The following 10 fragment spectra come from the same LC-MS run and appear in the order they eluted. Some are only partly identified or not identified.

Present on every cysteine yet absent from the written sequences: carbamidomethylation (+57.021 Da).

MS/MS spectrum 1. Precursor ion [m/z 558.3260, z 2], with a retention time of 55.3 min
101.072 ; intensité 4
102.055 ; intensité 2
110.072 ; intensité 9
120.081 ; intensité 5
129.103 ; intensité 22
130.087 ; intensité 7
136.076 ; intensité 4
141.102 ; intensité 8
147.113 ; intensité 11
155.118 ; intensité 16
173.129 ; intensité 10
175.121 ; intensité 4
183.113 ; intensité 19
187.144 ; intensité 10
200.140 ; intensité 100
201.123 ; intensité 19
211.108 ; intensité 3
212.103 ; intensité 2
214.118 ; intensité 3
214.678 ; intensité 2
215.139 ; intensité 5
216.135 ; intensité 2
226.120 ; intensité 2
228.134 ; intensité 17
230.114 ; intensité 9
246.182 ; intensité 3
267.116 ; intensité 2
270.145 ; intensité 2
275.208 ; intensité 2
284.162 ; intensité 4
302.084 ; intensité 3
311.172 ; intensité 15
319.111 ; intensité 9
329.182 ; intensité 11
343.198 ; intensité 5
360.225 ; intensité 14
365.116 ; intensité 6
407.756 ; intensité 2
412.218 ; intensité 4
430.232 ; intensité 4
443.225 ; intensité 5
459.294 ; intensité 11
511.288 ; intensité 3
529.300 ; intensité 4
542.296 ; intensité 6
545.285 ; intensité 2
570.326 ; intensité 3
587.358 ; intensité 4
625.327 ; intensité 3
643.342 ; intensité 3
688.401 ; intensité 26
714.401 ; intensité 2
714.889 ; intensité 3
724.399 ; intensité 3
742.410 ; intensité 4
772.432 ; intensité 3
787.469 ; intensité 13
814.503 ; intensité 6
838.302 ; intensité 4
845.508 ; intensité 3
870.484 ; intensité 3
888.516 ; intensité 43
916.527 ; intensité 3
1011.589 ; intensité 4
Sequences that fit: {"NITVTQVNVK": 0.99}
Matched peaks: y(1) at 147.113 | y(2) at 246.182 | y(3) at 360.225 | y(4) at 459.294 | y(5) at 587.358 | y(6) at 688.401 | y(7) at 787.469 | y(8) at 888.516 | b(2) at 228.134 | b(3) at 329.182 | b(5) at 529.300 | y(1)-H2O at 129.103 | y(1)-NH3 at 130.087 | y(3)-NH3 at 343.198 | y(5)-NH3 at 570.326 | b(2)-NH3 at 211.108 | b(3)-H2O at 311.172 | b(5)-H2O at 511.288 | a(2) at 200.140 | TV-CO internal at 173.129 | TV-H2O internal at 183.113 | IT-CO internal at 187.144 | TV internal at 201.123 | TQ-H2O internal at 212.103 | VN internal at 214.118 | IT internal at 215.139 | TQ internal at 230.114 | TVTQ internal at 430.232 | TQVN internal at 443.225 | Q immonium at 101.072

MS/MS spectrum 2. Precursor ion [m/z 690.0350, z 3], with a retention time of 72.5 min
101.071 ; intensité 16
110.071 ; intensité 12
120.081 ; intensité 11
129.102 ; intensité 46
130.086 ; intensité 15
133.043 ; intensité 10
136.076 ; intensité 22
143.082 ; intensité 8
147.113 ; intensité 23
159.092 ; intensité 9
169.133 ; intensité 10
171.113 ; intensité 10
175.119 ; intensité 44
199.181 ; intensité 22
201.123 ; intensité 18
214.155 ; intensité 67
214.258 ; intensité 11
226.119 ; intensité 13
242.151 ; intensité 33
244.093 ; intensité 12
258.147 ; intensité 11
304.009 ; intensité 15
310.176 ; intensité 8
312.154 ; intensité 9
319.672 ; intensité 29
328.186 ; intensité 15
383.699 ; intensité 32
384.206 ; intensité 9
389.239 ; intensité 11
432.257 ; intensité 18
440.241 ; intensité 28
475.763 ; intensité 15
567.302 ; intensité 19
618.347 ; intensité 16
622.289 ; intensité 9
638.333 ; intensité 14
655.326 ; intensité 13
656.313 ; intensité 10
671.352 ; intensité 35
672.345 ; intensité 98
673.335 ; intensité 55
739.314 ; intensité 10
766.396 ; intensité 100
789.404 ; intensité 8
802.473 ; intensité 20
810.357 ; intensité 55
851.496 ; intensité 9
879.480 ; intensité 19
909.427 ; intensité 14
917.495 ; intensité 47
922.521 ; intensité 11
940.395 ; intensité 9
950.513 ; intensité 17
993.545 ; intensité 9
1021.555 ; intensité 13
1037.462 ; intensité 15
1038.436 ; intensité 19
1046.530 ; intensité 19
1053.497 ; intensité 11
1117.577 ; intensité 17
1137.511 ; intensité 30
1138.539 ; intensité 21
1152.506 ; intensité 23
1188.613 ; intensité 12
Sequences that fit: {"RPQANAQLAAEN(deam)IATQLEK as its M+1 isotope": 0.90}
Matched peaks: y(1) at 147.113 | y(3) at 389.239 | y(5) at 618.347 | y(7) at 802.473 | y(8) at 917.495 | y(9) at 1046.530 | y(10) at 1117.577 | y(11) at 1188.613 | b(5) at 567.302 | b(6) at 638.333 | b(6)++ at 319.672 | b(7) at 766.396 | b(7)++ at 383.699 | b(8) at 879.480 | b(8)++ at 440.241 | b(9) at 950.513 | b(9)++ at 475.763 | b(10) at 1021.555 | y(1)-H2O at 129.102 | y(1)-NH3 at 130.086 | y(2)-H2O at 258.147 | a(9) at 922.521 | AA internal at 143.082 | QL-CO internal at 214.155 | PQ internal at 226.119 | QL internal at 242.151 | Q immonium at 101.071

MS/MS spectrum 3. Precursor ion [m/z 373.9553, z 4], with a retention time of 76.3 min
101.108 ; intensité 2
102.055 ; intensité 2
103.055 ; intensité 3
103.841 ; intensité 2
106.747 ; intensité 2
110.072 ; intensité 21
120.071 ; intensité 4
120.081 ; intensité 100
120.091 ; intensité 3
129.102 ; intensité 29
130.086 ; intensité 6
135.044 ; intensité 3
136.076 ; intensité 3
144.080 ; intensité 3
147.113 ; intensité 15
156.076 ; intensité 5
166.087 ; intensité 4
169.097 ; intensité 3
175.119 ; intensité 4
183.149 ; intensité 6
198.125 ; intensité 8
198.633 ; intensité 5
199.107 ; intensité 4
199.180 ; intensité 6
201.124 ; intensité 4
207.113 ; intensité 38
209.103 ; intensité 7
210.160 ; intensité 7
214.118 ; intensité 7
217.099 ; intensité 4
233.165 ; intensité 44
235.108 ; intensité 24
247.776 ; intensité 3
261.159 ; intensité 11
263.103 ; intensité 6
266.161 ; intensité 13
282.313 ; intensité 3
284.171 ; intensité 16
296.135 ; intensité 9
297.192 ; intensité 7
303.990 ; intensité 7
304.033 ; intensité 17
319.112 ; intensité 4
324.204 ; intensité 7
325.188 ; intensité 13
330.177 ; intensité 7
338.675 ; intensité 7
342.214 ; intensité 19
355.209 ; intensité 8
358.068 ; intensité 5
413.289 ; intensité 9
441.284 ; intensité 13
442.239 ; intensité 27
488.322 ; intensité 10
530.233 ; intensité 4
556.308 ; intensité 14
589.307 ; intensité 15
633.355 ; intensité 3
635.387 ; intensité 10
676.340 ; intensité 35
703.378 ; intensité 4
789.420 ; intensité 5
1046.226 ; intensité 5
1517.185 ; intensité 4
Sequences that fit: {"KVNVDFLSFSAHK as its M+1 isotope": 0.99}
Matched peaks: y(1) at 147.113 | y(2) at 284.171 | y(3) at 355.209 | y(4) at 442.239 | y(5) at 589.307 | y(6) at 676.340 | y(6)++ at 338.675 | y(7) at 789.420 | b(3) at 342.214 | b(4) at 441.284 | b(5) at 556.308 | b(6) at 703.378 | y(1)-H2O at 129.102 | y(1)-NH3 at 130.086 | y(2)-H2O at 266.161 | b(2)-H2O at 210.160 | b(3)-H2O at 324.204 | b(3)-NH3 at 325.188 | a(1) at 101.108 | a(4) at 413.289 | LS internal at 201.124 | SF-CO internal at 207.113 | AH internal at 209.103 | VN internal at 214.118 | SF-H2O internal at 217.099 | FL-CO internal at 233.165 | SF internal at 235.108 | FL internal at 261.159 | DF internal at 263.103 | SAH internal at 296.135 | H immonium at 110.072 | F immonium at 120.081

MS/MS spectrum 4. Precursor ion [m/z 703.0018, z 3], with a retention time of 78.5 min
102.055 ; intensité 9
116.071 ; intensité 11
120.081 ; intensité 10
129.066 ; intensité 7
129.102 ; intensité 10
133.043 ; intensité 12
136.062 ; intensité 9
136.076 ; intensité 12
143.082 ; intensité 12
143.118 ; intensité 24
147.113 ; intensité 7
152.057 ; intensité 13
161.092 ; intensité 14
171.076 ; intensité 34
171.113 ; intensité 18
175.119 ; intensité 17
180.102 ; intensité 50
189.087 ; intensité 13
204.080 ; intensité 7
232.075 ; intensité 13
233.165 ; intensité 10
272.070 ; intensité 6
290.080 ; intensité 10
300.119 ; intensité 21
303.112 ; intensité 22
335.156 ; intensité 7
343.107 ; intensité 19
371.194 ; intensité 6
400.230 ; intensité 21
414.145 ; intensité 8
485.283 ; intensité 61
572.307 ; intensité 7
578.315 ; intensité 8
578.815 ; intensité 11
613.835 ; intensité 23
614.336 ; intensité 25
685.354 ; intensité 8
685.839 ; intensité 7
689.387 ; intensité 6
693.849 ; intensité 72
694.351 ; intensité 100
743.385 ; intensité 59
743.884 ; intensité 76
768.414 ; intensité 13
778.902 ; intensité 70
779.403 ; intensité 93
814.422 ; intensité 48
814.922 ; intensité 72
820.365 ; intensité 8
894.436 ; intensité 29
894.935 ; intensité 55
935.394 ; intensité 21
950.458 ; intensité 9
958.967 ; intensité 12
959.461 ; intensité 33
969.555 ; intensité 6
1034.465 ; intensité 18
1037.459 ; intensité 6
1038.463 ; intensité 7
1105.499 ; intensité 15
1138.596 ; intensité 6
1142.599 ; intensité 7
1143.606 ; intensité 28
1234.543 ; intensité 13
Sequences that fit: {"STECAAVCAADALSAARPGAR as its M+2 isotope": 0.99}
Matched peaks: y(1) at 175.119 | y(4) at 400.230 | y(10) at 969.555 | y(10)++ at 485.283 | y(12)++ at 578.315 | y(13)++ at 613.835 | y(14)++ at 693.849 | y(15)++ at 743.385 | y(16)++ at 778.902 | y(17)++ at 814.422 | y(18)++ at 894.436 | b(2) at 189.087 | y(8)-NH3 at 768.414 | y(12)-NH3 at 1138.596 | b(2)-H2O at 171.076 | b(3)-H2O at 300.119 | a(2) at 161.092 | CAA internal at 303.112 | ADAL internal at 371.194 | E immonium at 102.055 | C(cam) immonium at 133.043 | y(12)++ isotope at 578.815 | y(13)++ isotope at 614.336 | y(14)++ isotope at 694.351 | y(15)++ isotope at 743.884 | y(16)++ isotope at 779.403 | y(17)++ isotope at 814.922 | y(18)++ isotope at 894.935

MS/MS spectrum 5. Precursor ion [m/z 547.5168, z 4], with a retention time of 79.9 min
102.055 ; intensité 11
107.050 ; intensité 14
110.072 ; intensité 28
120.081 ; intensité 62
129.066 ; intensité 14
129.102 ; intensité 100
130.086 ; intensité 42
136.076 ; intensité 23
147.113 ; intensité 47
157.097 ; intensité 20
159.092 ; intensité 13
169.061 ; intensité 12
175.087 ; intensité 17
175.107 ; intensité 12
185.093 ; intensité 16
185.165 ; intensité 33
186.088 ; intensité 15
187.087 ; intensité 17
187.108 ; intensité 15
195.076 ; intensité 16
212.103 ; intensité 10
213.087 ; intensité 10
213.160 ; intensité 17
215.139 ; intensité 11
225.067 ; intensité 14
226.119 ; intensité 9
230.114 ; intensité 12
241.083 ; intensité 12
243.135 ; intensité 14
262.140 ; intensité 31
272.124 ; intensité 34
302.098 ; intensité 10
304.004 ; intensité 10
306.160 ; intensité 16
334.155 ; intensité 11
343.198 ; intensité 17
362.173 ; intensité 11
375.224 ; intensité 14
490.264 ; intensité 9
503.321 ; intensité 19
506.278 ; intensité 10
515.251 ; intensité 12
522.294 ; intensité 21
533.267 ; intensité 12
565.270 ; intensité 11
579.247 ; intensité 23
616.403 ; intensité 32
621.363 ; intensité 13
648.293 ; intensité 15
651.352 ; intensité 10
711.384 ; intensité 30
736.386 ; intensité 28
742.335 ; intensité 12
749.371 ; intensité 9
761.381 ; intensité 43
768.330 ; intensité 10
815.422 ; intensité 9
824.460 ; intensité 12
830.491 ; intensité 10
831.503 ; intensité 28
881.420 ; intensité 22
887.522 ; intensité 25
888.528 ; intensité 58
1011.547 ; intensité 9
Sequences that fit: {"QETTTQAHYDFKDVFIDK as its M+1 isotope": 0.90}
Matched peaks: y(1) at 147.113 | y(2) at 262.140 | y(3) at 375.224 | y(4) at 522.294 | y(5) at 621.363 | y(6) at 736.386 | y(8) at 1011.547 | y(8)++ at 506.278 | y(12)++ at 749.371 | y(17)++++ at 515.251 | y(1)-H2O at 129.102 | y(1)-NH3 at 130.086 | b(2)-NH3 at 241.083 | b(7)-H2O at 742.335 | b(10)-H2O++ at 579.247 | a(2) at 230.114 | KDV internal at 343.198 | DVF internal at 362.173 | FKDV internal at 490.264 | E immonium at 102.055 | H immonium at 110.072 | F immonium at 120.081 | Y immonium at 136.076

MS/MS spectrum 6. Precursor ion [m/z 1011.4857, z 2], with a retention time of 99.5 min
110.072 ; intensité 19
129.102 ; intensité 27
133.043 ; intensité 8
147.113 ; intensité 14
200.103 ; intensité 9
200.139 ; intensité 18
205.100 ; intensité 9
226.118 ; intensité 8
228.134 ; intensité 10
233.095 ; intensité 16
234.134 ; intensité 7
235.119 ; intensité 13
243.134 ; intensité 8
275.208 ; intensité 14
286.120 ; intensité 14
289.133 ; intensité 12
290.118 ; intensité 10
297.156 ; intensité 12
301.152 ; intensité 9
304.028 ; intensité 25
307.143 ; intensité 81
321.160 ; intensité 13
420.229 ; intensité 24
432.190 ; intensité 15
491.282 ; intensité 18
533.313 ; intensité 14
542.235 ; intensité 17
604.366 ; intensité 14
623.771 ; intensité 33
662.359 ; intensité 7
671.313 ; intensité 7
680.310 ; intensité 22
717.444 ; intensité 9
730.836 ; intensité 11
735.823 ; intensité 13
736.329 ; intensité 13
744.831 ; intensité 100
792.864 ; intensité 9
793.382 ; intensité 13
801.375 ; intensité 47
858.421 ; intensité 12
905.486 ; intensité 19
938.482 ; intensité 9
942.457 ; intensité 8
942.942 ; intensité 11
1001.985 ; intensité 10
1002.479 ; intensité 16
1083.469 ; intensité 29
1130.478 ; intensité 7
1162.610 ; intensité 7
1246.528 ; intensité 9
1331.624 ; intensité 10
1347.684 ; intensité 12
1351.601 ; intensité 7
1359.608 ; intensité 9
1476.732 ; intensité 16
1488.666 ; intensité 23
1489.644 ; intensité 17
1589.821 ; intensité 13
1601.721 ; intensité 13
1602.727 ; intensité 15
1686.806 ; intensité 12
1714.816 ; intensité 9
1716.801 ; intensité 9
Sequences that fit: {"HPDRPYAMDYIELICK as its M+1 isotope": 0.99}
Matched peaks: y(1) at 147.113 | y(2) at 307.143 | y(3) at 420.229 | y(4) at 533.313 | y(5) at 662.359 | y(15)++ at 942.457 | b(2) at 235.119 | b(9) at 1083.469 | b(9)++ at 542.235 | b(10) at 1246.528 | b(10)++ at 623.771 | b(11) at 1359.608 | b(11)++ at 680.310 | b(12) at 1488.666 | b(12)++ at 744.831 | b(13) at 1601.721 | b(13)++ at 801.375 | b(14) at 1714.816 | y(1)-H2O at 129.102 | y(2)-H2O at 289.133 | y(2)-NH3 at 290.118 | b(11)-H2O++ at 671.313 | b(12)-H2O++ at 735.823 | b(12)-NH3++ at 736.329 | b(13)-NH3++ at 792.864 | a(11) at 1331.624 | prec-H2O++ at 1001.985 | prec-NH3++ at 1002.479 | IE internal at 243.134 | H immonium at 110.072 | C(cam) immonium at 133.043 | b(13) isotope at 1602.727

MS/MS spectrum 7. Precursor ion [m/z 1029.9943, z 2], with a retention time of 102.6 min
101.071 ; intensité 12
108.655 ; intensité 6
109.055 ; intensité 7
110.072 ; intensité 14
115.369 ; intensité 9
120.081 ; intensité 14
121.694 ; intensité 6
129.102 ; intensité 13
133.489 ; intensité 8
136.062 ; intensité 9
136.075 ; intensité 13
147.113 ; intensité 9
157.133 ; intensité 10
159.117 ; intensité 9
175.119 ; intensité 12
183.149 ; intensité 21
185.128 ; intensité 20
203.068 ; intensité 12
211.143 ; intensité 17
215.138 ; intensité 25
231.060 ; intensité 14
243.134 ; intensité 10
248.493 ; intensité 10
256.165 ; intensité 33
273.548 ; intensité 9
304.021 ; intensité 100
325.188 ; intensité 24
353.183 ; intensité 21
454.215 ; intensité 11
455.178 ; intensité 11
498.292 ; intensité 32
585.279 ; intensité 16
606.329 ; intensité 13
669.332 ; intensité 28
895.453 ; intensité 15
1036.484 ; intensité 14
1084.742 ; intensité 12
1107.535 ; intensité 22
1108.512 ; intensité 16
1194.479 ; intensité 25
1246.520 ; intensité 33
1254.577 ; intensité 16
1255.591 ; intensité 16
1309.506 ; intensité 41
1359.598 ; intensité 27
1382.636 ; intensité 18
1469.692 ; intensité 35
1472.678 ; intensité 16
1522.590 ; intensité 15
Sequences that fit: {"ELQAFSQFASDLDESSRK as its M+1 isotope": 0.90}
Matched peaks: y(1) at 147.113 | y(5) at 606.329 | y(9) at 1036.484 | y(10) at 1107.535 | y(11) at 1254.577 | y(12) at 1382.636 | y(13) at 1469.692 | b(2) at 243.134 | y(1)-H2O at 129.102 | b(3)-H2O at 353.183 | a(2) at 215.138 | Q immonium at 101.071 | F immonium at 120.081

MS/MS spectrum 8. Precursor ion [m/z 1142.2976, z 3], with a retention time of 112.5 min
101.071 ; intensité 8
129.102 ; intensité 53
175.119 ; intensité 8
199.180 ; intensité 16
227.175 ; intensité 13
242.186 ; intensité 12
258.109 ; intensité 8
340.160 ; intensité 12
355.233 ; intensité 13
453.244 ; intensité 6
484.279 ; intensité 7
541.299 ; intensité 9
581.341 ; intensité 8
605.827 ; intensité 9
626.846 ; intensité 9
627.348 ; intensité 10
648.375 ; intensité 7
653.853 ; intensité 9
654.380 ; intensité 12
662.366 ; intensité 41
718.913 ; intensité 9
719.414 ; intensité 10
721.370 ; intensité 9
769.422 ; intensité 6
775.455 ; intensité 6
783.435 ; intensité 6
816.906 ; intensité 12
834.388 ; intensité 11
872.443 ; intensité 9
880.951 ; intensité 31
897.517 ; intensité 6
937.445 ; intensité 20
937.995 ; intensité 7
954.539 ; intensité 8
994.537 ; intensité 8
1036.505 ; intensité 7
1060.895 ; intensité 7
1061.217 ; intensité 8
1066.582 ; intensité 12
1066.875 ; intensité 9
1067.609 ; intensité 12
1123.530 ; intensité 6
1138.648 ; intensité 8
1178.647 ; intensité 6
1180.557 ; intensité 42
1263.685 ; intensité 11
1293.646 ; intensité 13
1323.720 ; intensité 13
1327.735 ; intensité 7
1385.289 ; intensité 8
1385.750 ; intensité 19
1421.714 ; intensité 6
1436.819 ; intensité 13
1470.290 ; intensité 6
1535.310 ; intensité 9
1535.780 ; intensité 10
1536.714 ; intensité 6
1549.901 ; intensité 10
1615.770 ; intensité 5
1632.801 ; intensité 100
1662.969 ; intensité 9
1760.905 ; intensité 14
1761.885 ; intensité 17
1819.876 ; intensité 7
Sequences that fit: {"ILQEGIDKGIANAILIKPNQIGSVSETMQSVR as its M+2 isotope": 0.99}
Matched peaks: y(1) at 175.119 | y(6) at 721.370 | y(8) at 937.445 | y(9) at 1036.505 | y(10) at 1123.530 | y(11) at 1180.557 | y(12) at 1293.646 | y(13) at 1421.714 | y(15) at 1632.801 | y(15)++ at 816.906 | y(16) at 1760.905 | y(16)++ at 880.951 | y(22)++ at 1178.647 | y(24)++ at 1263.685 | y(25)++ at 1327.735 | y(28)++ at 1470.290 | b(2) at 227.175 | b(3) at 355.233 | b(4) at 484.279 | b(5) at 541.299 | b(6) at 654.380 | b(7) at 769.422 | b(8) at 897.517 | b(9) at 954.539 | b(10) at 1067.609 | b(11) at 1138.648 | b(12)++ at 626.846 | b(13) at 1323.720 | b(13)++ at 662.366 | b(14) at 1436.819 | b(14)++ at 718.913 | b(15) at 1549.901 | b(15)++ at 775.455 | b(16) at 1662.969 | y(15)-NH3 at 1615.770 | y(16)-NH3++ at 872.443 | b(13)-NH3++ at 653.853 | a(2) at 199.180 | IK internal at 242.186 | QE internal at 258.109 | PNQ internal at 340.160 | PNQI internal at 453.244 | Q immonium at 101.071 | b(12)++ isotope at 627.348 | b(14)++ isotope at 719.414

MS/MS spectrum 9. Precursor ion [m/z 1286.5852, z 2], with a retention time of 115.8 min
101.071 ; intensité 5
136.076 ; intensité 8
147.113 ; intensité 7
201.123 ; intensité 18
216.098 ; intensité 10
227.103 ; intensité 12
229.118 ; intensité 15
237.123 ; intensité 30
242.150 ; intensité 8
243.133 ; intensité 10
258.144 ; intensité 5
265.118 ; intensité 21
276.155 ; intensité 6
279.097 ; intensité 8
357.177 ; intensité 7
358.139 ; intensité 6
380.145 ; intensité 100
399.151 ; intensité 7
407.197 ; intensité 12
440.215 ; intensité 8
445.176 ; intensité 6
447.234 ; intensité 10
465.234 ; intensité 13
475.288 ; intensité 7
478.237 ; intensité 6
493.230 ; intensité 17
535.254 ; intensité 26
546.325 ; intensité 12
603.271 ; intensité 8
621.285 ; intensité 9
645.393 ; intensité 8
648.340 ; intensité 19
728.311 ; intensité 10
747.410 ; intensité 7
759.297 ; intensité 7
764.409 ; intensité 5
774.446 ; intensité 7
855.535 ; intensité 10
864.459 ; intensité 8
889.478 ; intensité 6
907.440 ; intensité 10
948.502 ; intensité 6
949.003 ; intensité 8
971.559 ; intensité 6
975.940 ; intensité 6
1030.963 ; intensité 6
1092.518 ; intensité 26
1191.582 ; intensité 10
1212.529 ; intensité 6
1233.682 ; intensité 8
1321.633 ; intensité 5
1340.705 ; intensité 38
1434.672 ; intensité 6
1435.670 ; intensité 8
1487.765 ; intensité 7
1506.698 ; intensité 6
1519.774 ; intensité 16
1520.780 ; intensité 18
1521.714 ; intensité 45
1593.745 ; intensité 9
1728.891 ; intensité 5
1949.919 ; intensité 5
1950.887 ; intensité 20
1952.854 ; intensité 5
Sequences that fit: {"TYDLQPEMSAN(deam)EVGQCVLGAMEK as its M+1 isotope": 0.85, "TYDLQPEMSANEVGQCVLGAMEK as its M+2 isotope": 0.05}
Matched peaks under the best match: y(1) at 147.113 | y(2) at 276.155 | y(3) at 407.197 | y(4) at 478.237 | y(5) at 535.254 | y(6) at 648.340 | y(7) at 747.410 | y(8) at 907.440 | y(10) at 1092.518 | y(11) at 1191.582 | y(13) at 1435.670 | y(14) at 1506.698 | y(15) at 1593.745 | y(18) at 1950.887 | y(18)++ at 975.940 | b(2) at 265.118 | b(3) at 380.145 | b(4) at 493.230 | b(5) at 621.285 | y(2)-H2O at 258.144 | y(19)-H2O++ at 1030.963 | b(5)-H2O at 603.271 | a(2) at 237.123 | a(4) at 465.234 | DL-CO internal at 201.123 | PE internal at 227.103 | DL internal at 229.118 | LQ internal at 242.150 | YD internal at 279.097 | DLQ internal at 357.177 | PEMS internal at 445.176 | Q immonium at 101.071 | Y immonium at 136.076

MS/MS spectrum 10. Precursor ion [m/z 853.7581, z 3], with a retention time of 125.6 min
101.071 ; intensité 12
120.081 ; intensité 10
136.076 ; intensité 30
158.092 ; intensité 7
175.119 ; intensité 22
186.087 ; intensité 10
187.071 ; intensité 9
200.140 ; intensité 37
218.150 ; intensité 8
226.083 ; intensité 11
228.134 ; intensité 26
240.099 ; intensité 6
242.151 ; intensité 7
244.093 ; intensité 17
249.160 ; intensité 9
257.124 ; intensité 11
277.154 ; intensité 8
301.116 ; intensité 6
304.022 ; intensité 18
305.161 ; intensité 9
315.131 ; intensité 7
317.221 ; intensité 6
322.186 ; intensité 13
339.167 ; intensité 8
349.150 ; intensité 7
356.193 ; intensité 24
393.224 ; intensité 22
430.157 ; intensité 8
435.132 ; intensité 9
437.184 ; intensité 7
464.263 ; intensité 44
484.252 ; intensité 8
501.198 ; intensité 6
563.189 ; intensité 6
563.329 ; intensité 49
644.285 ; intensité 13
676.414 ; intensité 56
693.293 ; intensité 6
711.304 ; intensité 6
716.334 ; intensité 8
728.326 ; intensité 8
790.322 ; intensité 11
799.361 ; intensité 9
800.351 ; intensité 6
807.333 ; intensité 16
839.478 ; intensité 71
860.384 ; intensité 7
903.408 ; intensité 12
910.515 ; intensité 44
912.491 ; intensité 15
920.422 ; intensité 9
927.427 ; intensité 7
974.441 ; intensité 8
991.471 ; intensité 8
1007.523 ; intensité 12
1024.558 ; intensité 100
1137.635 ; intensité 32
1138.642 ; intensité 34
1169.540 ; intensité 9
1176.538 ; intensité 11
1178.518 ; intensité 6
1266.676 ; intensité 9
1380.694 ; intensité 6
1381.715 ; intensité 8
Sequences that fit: {"NLQQCYLADANELNAYLVAAFR as its M+2 isotope": 0.80, "NLQQCYLADAN(deam)ELNAYLVAAFR as its M+1 isotope": 0.15}
Matched peaks under the best match: y(1) at 175.119 | y(2) at 322.186 | y(3) at 393.224 | y(4) at 464.263 | y(5) at 563.329 | y(6) at 676.414 | y(7) at 839.478 | y(8) at 910.515 | y(9) at 1024.558 | y(10) at 1137.635 | y(11) at 1266.676 | b(2) at 228.134 | b(3) at 356.193 | b(4) at 484.252 | b(5) at 644.285 | b(7) at 920.422 | b(8) at 991.471 | y(1)-NH3 at 158.092 | y(2)-NH3 at 305.161 | y(9)-NH3 at 1007.523 | b(3)-NH3 at 339.167 | b(6)-NH3 at 790.322 | b(7)-NH3 at 903.408 | b(8)-NH3 at 974.441 | a(2) at 200.140 | AN internal at 186.087 | AD internal at 187.071 | NE-H2O internal at 226.083 | LQ internal at 242.151 | NE internal at 244.093 | YL-CO internal at 249.160 | QQ internal at 257.124 | YL internal at 277.154 | DAN internal at 301.116 | ANE internal at 315.131 | NAY internal at 349.150 | DANE internal at 430.157 | CYL internal at 437.184 | Q immonium at 101.071 | F immonium at 120.081 | Y immonium at 136.076 | y(10) isotope at 1138.642

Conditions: The sample is from Helicobacter cinaedi CCUG 18818 = ATCC BAA-847. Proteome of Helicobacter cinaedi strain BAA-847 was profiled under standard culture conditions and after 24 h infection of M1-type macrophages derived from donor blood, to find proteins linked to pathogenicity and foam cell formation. Recorded for this sample: strain: ATCC BAA-847. Digestion of the proteins employed trypsin. Source instrument: Q Exactive HF.